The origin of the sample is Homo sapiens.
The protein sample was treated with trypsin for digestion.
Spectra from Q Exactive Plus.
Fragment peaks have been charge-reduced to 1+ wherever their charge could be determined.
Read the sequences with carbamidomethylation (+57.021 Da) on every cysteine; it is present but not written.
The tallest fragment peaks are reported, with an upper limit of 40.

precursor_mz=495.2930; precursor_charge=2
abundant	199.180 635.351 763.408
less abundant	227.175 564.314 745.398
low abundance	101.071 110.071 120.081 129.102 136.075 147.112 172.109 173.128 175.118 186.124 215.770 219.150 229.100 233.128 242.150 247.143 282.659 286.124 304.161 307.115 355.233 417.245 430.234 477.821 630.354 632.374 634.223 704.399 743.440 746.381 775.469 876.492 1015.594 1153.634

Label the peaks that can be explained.
imm(Q) 101.071, imm(F) 120.081, y1 175.118, a2 199.180, b2 227.175, LQ internal 242.150, y4++ 282.659, y2 304.161, b3 355.233, y3 417.245, y7-NH3++ 430.234, y4 564.314, y5 635.351, y6-H2O 745.398, y6-NH3 746.381, y6 763.408, y7 876.492

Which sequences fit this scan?
#1 LLQAFLER (very high)

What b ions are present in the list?
b2 and b3.